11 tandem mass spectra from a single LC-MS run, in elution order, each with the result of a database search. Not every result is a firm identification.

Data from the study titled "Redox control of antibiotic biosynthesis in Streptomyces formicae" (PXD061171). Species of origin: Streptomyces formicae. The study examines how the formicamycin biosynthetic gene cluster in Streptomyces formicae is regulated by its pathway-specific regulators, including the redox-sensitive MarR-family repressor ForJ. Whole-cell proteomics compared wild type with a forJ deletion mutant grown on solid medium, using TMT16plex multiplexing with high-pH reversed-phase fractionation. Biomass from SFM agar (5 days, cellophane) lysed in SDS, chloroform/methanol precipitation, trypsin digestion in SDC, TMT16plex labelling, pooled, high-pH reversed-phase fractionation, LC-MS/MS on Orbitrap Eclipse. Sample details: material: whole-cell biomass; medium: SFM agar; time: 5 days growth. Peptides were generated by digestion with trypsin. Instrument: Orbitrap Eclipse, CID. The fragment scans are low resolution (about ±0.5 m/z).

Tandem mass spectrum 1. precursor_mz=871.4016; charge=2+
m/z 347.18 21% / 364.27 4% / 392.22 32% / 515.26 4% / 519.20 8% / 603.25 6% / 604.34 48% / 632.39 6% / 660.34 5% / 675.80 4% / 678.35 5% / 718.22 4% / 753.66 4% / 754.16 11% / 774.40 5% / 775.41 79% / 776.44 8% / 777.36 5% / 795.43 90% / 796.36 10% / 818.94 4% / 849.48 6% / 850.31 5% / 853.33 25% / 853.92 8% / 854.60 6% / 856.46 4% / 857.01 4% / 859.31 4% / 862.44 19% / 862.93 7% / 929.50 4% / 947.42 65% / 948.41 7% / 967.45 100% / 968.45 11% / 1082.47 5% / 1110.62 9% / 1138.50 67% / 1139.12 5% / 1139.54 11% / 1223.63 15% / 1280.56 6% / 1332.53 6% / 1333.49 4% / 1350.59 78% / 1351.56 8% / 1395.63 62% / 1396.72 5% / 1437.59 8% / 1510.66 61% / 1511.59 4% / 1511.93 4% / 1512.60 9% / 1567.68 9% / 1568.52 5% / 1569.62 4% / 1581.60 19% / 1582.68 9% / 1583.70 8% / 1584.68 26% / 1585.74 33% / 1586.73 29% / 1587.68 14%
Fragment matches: 347.18 y3; 364.27 a1; 392.22 b1; 519.20 y5; 603.25 b3; 660.34 b4; 675.80 y13^2; 775.41 b5; 776.44 b5 M+1; 795.43 y7; 796.36 y7 M+1; 862.44 prec-H2O^2; 929.50 b7-H2O; 947.42 b7; 948.41 b7 M+1; 967.45 y9; 968.45 y9 M+1; 1082.47 y10; 1110.62 b8; 1223.63 b9; 1280.56 b10; 1332.53 y13-H2O; 1350.59 y13; 1351.56 y13 M+1; 1395.63 b11; 1396.72 b11 M+1; 1510.66 b12; 1511.59 b12 M+1; 1567.68 b13; 1568.52 b13 M+1
Assignment: [TMTpro]-SPNGN[Deamidated]GDYLGDDGR, probability 0.98
Chemical formula: C65[13C]7H109N19[15N]2O29
Theoretical neutral mass: 1740.7876 Da
Precursor mass error: +0.6 ppm
Intensity explained: 65%
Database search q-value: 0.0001
Residues the ladder does not order: P2-N3, G6-D7

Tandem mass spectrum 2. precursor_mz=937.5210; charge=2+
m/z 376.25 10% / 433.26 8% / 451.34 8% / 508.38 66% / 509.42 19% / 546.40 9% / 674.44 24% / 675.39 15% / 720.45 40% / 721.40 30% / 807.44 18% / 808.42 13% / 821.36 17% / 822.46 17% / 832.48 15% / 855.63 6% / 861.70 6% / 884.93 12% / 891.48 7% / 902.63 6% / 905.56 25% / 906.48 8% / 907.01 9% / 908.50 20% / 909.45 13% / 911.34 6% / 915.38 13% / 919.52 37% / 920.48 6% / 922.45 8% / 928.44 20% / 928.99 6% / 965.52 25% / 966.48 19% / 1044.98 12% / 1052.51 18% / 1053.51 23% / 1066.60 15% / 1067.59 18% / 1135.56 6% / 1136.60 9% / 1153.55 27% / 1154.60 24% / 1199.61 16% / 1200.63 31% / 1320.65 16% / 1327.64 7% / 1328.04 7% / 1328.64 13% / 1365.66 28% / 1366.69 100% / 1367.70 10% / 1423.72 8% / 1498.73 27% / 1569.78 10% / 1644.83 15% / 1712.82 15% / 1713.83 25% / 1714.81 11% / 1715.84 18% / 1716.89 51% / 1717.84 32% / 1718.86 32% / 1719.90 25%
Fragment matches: 376.25 b1; 433.26 b2; 451.34 y1; 508.38 y2; 509.42 y2 M+1; 546.40 b3; 674.44 b4; 720.45 y4; 807.44 y5; 821.36 b5; 908.50 y6 or b6; 928.99 prec-NH3^2; 965.52 y7 or b7; 1052.51 y8; 1066.60 b8; 1135.56 b9-H2O; 1136.60 b9-NH3; 1153.55 b9; 1154.60 b9 M+1; 1199.61 y9; 1327.64 y10; 1365.66 b11; 1423.72 y11-NH3
Assignment: [TMTpro]-AGLQFSGTSPDGK[TMTpro] at M+1, probability 0.85; else [TMTpro]-AGLQ[Deamidated]FSGTSPDGK[TMTpro], probability 0.15
Chemical formula: C70[13C]14H135N17[15N]4O26
Theoretical neutral mass: 1872.0238 Da
Intensity explained: 35%
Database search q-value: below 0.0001
Residues the ladder does not order: S6-T8, P10-D11

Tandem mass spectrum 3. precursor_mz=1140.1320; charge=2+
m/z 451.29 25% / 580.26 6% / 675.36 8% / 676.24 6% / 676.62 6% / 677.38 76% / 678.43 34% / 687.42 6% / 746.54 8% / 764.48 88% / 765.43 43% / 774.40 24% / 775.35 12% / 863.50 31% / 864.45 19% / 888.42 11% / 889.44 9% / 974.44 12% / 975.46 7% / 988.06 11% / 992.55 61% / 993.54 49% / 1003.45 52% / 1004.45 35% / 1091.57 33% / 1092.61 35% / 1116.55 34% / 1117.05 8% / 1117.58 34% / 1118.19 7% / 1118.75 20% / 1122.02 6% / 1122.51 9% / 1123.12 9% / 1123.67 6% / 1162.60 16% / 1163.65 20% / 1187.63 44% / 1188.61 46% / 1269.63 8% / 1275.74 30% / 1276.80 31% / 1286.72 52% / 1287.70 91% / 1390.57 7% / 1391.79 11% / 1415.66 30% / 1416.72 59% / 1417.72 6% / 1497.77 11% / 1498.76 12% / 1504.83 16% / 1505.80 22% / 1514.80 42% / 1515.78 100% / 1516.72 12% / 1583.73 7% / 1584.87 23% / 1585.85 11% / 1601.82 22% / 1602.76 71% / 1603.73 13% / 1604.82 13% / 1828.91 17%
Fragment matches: 451.29 y1; 580.26 y2; 675.36 b3; 677.38 y3; 678.43 y3 M+1; 764.48 y4; 765.43 y4 M+1; 774.40 b4; 775.35 b4 M+1; 863.50 y5; 864.45 y5 M+1; 888.42 b5; 974.44 y6-H2O; 992.55 y6; 993.54 y6 M+1; 1003.45 b6; 1004.45 b6 M+1; 1091.57 y7; 1116.55 b7; 1162.60 y8; 1187.63 b8; 1269.63 b9-NH3; 1275.74 y9; 1286.72 b9; 1415.66 b10; 1497.77 b11-NH3; 1498.76 b11-NH3 M+1; 1504.83 y11; 1514.80 b11; 1583.73 b12-H2O; 1584.87 b12-NH3; 1601.82 b12
Assignment: [TMTpro]-NQQVNDLAVEVSPEK[TMTpro] at M+1, probability 0.98
Chemical formula: C86[13C]14H166N22[15N]4O33
Theoretical neutral mass: 2277.2462 Da
Intensity explained: 57%
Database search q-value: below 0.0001
Residues the ladder does not order: N1-Q3

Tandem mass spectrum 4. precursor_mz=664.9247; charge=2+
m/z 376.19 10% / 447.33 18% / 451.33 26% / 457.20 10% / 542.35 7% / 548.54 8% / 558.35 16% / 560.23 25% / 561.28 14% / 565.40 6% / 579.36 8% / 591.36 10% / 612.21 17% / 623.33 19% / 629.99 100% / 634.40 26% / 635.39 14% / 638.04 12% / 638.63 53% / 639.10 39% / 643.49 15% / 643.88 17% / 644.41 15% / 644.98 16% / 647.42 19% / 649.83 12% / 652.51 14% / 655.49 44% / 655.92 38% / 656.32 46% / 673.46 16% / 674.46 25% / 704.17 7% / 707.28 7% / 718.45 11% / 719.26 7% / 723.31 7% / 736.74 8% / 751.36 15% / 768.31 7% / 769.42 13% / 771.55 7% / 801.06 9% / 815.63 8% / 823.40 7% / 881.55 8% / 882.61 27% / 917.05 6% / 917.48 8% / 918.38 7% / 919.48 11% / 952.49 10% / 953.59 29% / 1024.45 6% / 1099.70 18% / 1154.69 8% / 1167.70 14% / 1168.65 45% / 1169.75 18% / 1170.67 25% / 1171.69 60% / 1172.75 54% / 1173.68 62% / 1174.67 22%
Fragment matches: 376.19 b1; 447.33 b2; 542.35 b3-H2O; 558.35 y6; 560.23 b3; 656.32 prec-NH3^2; 673.46 b4; 768.31 y8; 823.40 b6-H2O; 881.55 y9; 952.49 y10
Assignment: [TMTpro]-AALIPAAVAAR at M+1, probability 0.98
Chemical formula: C54[13C]7H107N15[15N]2O15
Theoretical neutral mass: 1326.8308 Da
Intensity explained: 14%
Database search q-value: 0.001
Residues the ladder does not order: A6-R11

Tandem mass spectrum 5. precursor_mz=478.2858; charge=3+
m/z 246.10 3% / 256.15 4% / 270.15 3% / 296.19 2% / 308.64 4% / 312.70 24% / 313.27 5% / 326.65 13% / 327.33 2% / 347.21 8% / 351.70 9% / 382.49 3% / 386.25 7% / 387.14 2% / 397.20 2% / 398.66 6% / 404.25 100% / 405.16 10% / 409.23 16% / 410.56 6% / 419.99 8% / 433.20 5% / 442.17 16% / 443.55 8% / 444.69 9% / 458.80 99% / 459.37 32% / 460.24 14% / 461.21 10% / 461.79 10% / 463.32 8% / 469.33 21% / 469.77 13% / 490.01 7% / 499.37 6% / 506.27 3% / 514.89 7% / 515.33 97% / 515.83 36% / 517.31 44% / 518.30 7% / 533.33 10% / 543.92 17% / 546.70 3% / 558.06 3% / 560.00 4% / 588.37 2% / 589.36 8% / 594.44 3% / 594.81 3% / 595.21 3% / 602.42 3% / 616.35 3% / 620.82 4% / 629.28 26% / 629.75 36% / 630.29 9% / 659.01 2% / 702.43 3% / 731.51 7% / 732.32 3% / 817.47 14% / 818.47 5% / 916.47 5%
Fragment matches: 246.10 y2; 308.64 y6^2; 347.21 y3; 351.70 b4^2; 386.25 y4-H2O; 387.14 y4-H2O M+1; 404.25 y4; 405.16 y4 M+1; 409.23 b5^2; 433.20 b1; 458.80 b6^2; 515.33 b7^2; 517.31 y5; 518.30 y5 M+1; 543.92 b8^2; 589.36 b3; 616.35 y6; 629.75 b10^2; 702.43 b4; 731.51 y7; 732.32 y7 M+1; 817.47 b5; 818.47 b5 M+1; 916.47 b6
Assignment: [TMTpro]-QVGLDVLGTAR, probability 0.99
Chemical formula: C56[13C]7H110N16[15N]2O19
Theoretical neutral mass: 1431.8370 Da
Precursor mass error: -1.0 ppm
Intensity explained: 59%
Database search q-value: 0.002
Residues the ladder does not order: V2-G3

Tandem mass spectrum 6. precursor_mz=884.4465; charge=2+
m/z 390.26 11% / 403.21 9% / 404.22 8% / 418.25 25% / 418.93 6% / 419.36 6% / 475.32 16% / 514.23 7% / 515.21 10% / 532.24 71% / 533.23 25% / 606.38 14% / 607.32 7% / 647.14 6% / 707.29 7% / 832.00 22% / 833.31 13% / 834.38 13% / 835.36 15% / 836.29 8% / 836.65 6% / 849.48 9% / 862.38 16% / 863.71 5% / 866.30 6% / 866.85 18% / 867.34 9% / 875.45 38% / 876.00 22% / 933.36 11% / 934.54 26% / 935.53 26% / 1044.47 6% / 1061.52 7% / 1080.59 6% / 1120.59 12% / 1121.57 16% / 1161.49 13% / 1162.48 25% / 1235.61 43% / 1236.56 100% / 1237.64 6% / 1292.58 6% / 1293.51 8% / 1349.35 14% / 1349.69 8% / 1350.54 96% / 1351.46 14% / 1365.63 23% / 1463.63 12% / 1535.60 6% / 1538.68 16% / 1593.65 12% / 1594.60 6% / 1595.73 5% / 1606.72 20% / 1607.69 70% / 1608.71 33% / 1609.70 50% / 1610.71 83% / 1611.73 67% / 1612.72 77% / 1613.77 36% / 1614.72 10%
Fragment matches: 390.26 a1; 403.21 y3; 418.25 b1; 475.32 b2; 514.23 y4-H2O; 515.21 y4-NH3; 532.24 y4; 533.23 y4 M+1; 606.38 b3; 607.32 b3 M+1; 647.14 y5; 707.29 b4; 833.31 y6; 835.36 b5; 836.29 b5 M+1; 934.54 b6; 1120.59 b7; 1161.49 y9; 1235.61 b8; 1292.58 y10; 1349.69 y11
Assignment: [TMTpro]-LGMTQVWDENNR at M+1, probability 0.50; else [TMTpro]-LGMTQ[Deamidated]VWDENNR, probability 0.35; else [TMTpro]-LGMTQVWDENN[Deamidated]R, probability 0.10

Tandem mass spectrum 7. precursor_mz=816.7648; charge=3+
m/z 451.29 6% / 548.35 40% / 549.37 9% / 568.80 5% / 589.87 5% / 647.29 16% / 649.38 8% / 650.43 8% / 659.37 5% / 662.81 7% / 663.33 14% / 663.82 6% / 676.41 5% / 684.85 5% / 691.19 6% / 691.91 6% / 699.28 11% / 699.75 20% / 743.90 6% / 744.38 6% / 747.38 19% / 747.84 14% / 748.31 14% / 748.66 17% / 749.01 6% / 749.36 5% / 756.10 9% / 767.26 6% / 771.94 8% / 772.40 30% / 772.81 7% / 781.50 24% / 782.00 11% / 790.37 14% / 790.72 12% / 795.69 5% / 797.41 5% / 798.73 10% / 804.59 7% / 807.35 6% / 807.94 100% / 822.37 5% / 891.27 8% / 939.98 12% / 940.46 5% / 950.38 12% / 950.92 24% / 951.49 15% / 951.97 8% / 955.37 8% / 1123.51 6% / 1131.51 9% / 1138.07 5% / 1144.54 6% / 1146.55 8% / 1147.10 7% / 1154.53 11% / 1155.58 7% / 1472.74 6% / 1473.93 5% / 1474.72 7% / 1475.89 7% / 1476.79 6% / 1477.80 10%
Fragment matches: 451.29 y1; 548.35 y2; 549.37 y2 M+1; 568.80 b7-H2O^2; 647.29 y8^2; 659.37 y3-NH3; 676.41 y3; 748.66 b10^2; 804.59 y4; 822.37 b11^2; 940.46 b5; 950.92 b13^2; 951.49 y5; 1154.53 b7; 1155.58 b7 M+1
Assignment: [TMTpro]-SWQM[Oxidation]STIQVDFQQPK[TMTpro] at M+1, probability 0.40; else [TMTpro]-SWQM[Oxidation]STIQ[Deamidated]VDFQQPK[TMTpro], probability 0.10; else [TMTpro]-SWQ[Deamidated]M[Oxidation]STIQVDFQQPK[TMTpro], probability 0.10

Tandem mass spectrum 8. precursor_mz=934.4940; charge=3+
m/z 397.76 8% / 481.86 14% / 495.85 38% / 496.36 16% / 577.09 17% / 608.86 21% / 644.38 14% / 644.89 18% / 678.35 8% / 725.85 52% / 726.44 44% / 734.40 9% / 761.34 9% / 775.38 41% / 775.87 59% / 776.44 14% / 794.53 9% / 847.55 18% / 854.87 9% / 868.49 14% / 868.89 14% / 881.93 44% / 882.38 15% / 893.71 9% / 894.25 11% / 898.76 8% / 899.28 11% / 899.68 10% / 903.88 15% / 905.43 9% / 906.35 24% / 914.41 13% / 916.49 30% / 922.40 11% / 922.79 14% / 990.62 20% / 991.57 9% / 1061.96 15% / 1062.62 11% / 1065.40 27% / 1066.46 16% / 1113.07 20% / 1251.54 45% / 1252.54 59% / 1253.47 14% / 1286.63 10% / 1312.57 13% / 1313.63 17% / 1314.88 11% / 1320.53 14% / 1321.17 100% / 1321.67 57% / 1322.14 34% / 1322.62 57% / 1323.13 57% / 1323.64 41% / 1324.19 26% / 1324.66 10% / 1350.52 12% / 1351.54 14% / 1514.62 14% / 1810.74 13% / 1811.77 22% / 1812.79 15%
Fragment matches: 397.76 b2^2; 495.85 b4^2; 577.09 y6; 608.86 b6^2; 644.38 b7^2; 678.35 y7; 725.85 b8^2; 775.87 b9^2; 794.53 b2; 868.49 b10^2; 905.43 y9; 906.35 y16^2; 990.62 b4; 991.57 b4 M+1; 1061.96 b13^2; 1065.40 y10; 1066.46 y10 M+1; 1113.07 b14^2; 1251.54 y11; 1313.63 b19^2; 1350.52 y12; 1810.74 y16
Assignment: [TMTpro]-GK[TMTpro]PVPEAYVWC[Carbamidomethyl]NLTSGNGSR at M+1, probability 0.90; else [TMTpro]-GK[TMTpro]PVPEAYVWC[Carbamidomethyl]N[Deamidated]LTSGNGSR, probability 0.05
Chemical formula: C111[13C]14H196N30[15N]4O36S
Theoretical neutral mass: 2799.4623 Da
Intensity explained: 32%
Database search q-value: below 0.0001
Residues the ladder does not order: G1-K2, P3-V4, P5-E6, N12-L13, S15-S19

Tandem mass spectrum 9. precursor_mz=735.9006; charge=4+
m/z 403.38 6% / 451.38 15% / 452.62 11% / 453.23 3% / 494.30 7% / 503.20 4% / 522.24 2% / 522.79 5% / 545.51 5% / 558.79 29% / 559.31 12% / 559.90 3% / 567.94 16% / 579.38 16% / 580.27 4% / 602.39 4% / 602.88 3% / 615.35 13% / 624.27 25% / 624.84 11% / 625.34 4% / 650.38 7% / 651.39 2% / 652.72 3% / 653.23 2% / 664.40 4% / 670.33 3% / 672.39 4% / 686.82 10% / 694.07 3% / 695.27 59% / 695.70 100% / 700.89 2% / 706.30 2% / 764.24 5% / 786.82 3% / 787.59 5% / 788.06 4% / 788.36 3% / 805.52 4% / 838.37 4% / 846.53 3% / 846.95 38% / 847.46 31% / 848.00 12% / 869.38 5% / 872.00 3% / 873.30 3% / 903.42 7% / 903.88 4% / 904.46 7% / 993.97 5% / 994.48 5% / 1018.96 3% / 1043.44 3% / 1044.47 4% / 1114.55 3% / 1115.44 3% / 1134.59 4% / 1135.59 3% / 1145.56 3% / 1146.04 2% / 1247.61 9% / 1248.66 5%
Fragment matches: 451.38 y1; 567.94 b7^2; 579.38 y2; 580.27 y2 M+1; 624.27 b8^2; 650.38 y3; 651.39 y3 M+1; 706.30 b3; 805.52 b4; 846.95 y12^2; 903.42 y13^2; 904.46 b5; 1134.59 b7; 1135.59 b7 M+1; 1145.56 b17^2; 1247.61 b8; 1248.66 b8 M+1
Assignment: [TMTpro]-QC[Carbamidomethyl]LVVTELPYQTNPDNLAQK[TMTpro] at M+1, probability 0.98
Chemical formula: C117[13C]14H213N29[15N]4O40S
Theoretical neutral mass: 2938.5719 Da
Intensity explained: 28%
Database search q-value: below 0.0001
Residues the ladder does not order: Q1-L3, T6-E7, P9-L17

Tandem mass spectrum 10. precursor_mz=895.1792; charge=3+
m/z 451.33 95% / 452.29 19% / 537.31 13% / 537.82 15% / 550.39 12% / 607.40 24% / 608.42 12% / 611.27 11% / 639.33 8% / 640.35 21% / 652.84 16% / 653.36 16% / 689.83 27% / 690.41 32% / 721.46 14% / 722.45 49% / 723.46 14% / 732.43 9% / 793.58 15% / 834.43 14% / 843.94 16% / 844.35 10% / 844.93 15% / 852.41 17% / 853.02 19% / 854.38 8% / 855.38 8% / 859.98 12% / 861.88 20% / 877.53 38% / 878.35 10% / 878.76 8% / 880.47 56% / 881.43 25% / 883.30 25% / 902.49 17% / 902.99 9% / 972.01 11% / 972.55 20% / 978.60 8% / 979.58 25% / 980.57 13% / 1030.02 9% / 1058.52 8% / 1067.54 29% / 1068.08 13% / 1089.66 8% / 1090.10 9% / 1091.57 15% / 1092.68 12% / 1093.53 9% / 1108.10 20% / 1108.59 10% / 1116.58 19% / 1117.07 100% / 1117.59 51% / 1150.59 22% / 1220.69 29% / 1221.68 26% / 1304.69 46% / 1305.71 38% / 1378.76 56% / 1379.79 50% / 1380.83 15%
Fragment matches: 451.33 y1; 452.29 y1 M+1; 550.39 y2; 607.40 y3; 639.33 b10^2; 652.84 y10^2; 689.83 b11^2; 721.46 b4; 722.45 y4; 723.46 y4 M+1; 793.58 y5; 877.53 b6; 878.35 b6 M+1; 880.47 y6; 881.43 y6 M+1; 902.49 b15^2; 972.01 b17-H2O^2; 978.60 b7; 979.58 y7; 980.57 y7 M+1; 1067.54 b19^2; 1091.57 b8; 1092.68 y8; 1093.53 y8 M+1; 1117.07 b20^2; 1220.69 b9; 1221.68 b9 M+1; 1304.69 y10; 1305.71 y10 M+1; 1378.76 b11; 1379.79 b11 M+1
Assignment: [TMTpro]-VGFIGVTLEGTPDIVSADGVK[TMTpro] at M+1, probability 0.99
Chemical formula: C109[13C]14H202N24[15N]4O37
Theoretical neutral mass: 2681.5137 Da
Intensity explained: 64%
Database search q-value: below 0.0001
Residues the ladder does not order: V1-I4, G5-V6, P12-D13

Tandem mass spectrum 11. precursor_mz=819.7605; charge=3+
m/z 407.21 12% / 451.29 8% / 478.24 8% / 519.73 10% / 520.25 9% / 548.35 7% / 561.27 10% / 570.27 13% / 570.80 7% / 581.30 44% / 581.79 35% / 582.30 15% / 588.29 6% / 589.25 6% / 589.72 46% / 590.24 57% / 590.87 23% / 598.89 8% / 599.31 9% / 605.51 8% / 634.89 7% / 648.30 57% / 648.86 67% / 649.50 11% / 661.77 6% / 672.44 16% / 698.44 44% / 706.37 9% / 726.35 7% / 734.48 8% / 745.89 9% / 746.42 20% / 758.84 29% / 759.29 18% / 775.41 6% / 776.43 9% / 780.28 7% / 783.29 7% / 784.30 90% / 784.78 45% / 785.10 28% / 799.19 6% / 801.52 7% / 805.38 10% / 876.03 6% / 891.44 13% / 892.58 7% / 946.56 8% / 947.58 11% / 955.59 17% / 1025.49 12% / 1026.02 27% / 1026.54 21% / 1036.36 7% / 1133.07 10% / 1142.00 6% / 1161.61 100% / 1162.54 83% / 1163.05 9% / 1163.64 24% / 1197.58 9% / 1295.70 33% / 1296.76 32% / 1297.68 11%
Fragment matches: 407.21 y3; 478.24 y4; 581.30 y10^2; 648.30 b3 or b9^2; 706.37 y6; 776.43 b4; 783.29 y14^2; 805.38 y7; 876.03 b13^2; 891.44 b5; 892.58 b5 M+1; 1026.02 b16^2; 1161.61 y10; 1162.54 y10 M+1; 1295.70 b9; 1296.76 b9 M+1
Assignment: [TMTpro]-VIMQDFTGVPC[Carbamidomethyl]VVDLATMR at M+1, probability 0.99
Chemical formula: C101[13C]7H179N25[15N]2O31S3
Theoretical neutral mass: 2455.2598 Da
Intensity explained: 35%
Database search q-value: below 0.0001
Residues the ladder does not order: V1-Q4, F6-V9, P10-V12, D14-L15, T17-R19